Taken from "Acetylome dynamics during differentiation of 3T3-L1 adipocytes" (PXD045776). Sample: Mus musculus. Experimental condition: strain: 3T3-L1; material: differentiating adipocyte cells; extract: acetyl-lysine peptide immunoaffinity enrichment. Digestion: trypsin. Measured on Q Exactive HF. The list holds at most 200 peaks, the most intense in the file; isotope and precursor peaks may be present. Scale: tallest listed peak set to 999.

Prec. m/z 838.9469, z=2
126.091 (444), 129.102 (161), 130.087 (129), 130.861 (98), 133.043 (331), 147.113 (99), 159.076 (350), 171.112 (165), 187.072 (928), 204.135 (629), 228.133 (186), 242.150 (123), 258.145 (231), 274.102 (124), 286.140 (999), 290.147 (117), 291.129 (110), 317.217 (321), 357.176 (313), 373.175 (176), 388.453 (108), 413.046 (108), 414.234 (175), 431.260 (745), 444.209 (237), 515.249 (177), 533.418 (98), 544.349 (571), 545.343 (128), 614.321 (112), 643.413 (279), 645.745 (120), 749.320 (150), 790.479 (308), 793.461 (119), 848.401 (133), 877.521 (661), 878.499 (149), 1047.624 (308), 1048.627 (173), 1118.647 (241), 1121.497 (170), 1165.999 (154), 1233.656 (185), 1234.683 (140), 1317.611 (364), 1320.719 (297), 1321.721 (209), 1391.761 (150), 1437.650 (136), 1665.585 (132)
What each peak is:
147.113,y1 +K
204.135,y2 +G
317.217,y3 +L
431.260,y4 +N
544.349,y5 +L
643.413,y6 +V
790.479,y7 +F
877.521,y8 +S
1047.624,y9 +K(+42.01)
1118.647,y10 +A
1320.719,y12 +SD
1391.761,y13 +A
187.072,b2 +GE
286.140,b3 +V
357.176,b4 +A
444.209,b5 +S
129.102,y1-H2O
130.087,y1-NH3
414.234,y4-NH3
159.076,a2
258.145,a3
171.112,VA internal
228.133,LN internal
242.150,AK(+42.01) internal
274.102,ASD internal
373.175,VASD internal
126.091,imm(K(ac)-NH3)
1048.627,y9 isotope
1321.721,y12 isotope
Candidates:
1. GEVASDAK(+42.01)SFVLNLGK, 0.99
Monoisotopic mass: 1675.8781 Da
Precursor error: +0.7 ppm
Source protein: Galectin-1 (Lgals1, P16045)
Organism: Mus musculus
Precursor neutral mass: 1675.879 Da
Residues the ladder does not order: G1-E2